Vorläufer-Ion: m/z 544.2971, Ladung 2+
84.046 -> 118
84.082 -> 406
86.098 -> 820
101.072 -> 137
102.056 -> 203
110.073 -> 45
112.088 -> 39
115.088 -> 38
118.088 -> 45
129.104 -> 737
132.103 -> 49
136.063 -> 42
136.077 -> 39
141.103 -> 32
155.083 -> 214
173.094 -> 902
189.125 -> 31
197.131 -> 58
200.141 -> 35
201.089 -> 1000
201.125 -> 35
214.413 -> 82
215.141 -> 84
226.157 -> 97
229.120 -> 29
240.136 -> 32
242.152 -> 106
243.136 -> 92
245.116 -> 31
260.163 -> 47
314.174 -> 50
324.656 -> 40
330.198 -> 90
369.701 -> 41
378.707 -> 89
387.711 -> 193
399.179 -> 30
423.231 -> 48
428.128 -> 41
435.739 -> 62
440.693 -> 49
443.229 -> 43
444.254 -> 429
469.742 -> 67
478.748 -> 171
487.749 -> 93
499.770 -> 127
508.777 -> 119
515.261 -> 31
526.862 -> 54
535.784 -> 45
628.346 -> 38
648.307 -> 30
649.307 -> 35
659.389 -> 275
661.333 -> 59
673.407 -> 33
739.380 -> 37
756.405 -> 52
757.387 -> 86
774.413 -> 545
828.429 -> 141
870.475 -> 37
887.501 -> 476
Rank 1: AEIDDRKQL
Probability correct: 99%
Modifications: none
Precursor mass error: +11.7 ppm
Share of listed intensity explained: 75%
Protein: Regulation of nuclear pre-mRNA domain-containing protein 1A (RPRD1A, Q96P16)
Species: Homo sapiens
Precursor neutral mass: 1086.580 Da
Annotated peaks:
  132.10 y(1) +L
  260.16 y(2) +Q
  659.39 y(5) +DRK
  330.20 y(5)²⁺
  774.41 y(6) +D
  387.71 y(6)²⁺
  887.50 y(7) +I
  444.25 y(7)²⁺
  508.78 y(8)²⁺ +E
  201.09 b(2) +AE
  314.17 b(3) +I
  828.43 b(7)
  478.75 b(8)²⁺ +Q
  242.15 y(2)-H2O
  243.14 y(2)-NH3
  756.41 y(6)-H2O
  757.39 y(6)-NH3
  378.71 y(6)-H2O²⁺
  870.48 y(7)-NH3
  435.74 y(7)-NH3²⁺
  499.77 y(8)-H2O²⁺
  469.74 b(8)-H2O²⁺
  173.09 a(2)
  535.78 precursor-NH3²⁺
  201.13 int(ID-CO)
  229.12 int(ID)
  515.26 int(DDRK)
  84.05 immonium E-H2O
  84.08 immonium K-NH3
  86.10 immonium L/I
  101.07 immonium Q
  102.06 immonium E
  112.09 immonium R-NH3

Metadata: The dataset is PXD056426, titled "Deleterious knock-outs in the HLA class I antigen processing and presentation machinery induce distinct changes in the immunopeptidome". The sample was sourced from Homo sapiens. Sample details: strain: HAP1; material: cultured cells; extract: HLA class I immunopeptides (W6/32 immunoprecipitation). No protease step here; the peptides were measured undigested. Precursors were fragmented using HCD; instrument: Q Exactive HF.